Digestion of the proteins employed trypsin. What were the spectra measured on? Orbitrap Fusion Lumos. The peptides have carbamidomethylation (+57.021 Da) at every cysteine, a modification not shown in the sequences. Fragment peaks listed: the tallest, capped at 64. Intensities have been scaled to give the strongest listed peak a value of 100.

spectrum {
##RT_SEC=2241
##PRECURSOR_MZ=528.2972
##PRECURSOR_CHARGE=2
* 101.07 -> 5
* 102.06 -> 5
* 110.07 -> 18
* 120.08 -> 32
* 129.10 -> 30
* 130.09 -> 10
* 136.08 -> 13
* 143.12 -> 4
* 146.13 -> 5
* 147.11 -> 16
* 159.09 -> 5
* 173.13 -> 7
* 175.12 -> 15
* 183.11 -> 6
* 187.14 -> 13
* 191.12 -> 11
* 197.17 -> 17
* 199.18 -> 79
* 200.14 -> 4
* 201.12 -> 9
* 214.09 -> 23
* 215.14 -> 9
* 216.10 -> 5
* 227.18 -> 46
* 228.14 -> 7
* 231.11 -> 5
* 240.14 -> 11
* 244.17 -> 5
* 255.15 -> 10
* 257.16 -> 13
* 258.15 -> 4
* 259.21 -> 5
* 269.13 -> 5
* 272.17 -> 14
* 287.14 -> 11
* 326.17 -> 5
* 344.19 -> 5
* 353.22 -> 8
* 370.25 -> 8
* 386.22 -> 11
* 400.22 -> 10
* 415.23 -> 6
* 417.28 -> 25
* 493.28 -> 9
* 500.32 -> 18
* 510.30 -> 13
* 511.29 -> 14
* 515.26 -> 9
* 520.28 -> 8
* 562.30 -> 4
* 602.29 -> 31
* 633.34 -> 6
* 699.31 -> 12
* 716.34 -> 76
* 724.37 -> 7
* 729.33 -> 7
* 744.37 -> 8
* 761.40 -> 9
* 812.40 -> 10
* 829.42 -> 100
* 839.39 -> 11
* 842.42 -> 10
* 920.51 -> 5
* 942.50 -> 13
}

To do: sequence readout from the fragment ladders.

Precursor (2+) at m/z 528.2972: neutral mass 1054.580 Da.

y ladder as read from the C-terminus, with water plus a proton (19.018) as the base:
y1 175.12: +156.10 = R
y2 272.17: +97.05 = P
y3 386.22: +114.05 = N
y4 515.26: +129.04 = E
y5 602.29: +87.03 = S
y6 716.34: +114.05 = N
y7 829.42: +113.08 = L/I
y8 942.50: +113.08 = L/I
Gap from the last y ion to MH+: 113.09 = L/I

With a calculated mass of 1054.577 Da, LLLNSENPR is the matched peptide. The masses do not tell L from I, so that choice is not read from the ladders.

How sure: secure, 99%
Fragment matches: 102.06 E immonium | 175.12 y1 | 199.18 a2 | 200.14 int. LN-28 | 227.18 b2 | 228.14 int. LN | 255.15 y2-17 | 272.17 y2 | 386.22 y3 | 515.26 y4 | 602.29 y5 | 699.31 y6-17 | 716.34 y6 | 812.40 y7-17 | 829.42 y7 | 942.50 y8